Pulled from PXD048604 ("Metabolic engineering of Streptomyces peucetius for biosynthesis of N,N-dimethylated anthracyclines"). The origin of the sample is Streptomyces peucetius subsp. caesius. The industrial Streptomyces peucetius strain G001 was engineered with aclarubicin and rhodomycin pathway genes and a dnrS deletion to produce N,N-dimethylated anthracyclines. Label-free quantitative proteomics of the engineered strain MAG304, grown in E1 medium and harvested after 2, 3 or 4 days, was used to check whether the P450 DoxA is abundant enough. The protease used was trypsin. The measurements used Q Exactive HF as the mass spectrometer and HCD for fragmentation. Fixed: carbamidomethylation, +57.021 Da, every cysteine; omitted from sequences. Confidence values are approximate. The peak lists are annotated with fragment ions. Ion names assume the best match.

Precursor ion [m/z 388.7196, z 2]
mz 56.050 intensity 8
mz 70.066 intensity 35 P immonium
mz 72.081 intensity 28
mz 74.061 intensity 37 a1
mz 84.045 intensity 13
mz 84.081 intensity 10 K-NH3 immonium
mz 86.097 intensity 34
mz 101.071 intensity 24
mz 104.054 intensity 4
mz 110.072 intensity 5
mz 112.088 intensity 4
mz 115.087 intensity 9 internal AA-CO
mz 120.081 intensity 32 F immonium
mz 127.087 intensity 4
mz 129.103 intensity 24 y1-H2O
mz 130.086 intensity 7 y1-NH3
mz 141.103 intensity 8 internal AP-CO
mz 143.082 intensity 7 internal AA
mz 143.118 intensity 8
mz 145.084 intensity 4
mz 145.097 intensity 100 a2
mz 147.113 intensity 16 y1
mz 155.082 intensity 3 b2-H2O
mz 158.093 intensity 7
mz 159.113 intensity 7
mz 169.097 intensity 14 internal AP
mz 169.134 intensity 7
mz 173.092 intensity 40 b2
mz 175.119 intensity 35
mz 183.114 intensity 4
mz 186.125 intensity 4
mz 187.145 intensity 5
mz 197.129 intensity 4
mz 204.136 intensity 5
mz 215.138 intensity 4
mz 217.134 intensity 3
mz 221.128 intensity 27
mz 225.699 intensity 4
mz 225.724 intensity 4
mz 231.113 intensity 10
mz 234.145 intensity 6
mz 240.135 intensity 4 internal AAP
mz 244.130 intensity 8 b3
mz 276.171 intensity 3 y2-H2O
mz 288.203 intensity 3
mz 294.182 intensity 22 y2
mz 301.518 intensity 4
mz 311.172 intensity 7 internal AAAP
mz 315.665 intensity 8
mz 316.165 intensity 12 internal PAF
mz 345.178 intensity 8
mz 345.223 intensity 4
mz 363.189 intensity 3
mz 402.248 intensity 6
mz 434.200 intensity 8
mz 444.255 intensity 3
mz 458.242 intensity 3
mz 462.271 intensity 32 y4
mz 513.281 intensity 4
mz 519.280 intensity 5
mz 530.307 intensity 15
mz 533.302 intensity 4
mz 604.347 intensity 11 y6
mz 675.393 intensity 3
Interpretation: TAAAPAFK (confidence 99%)
Mass error: +2.3 ppm | Matched intensity: 56% | Backbone bonds with an ion: 5 of 7 | From protein: ABC transporter substrate-binding protein (OGH68_06925, A0ABY6I2M3) | Taxon: Streptomyces peucetius | Observed mass: 775.425 Da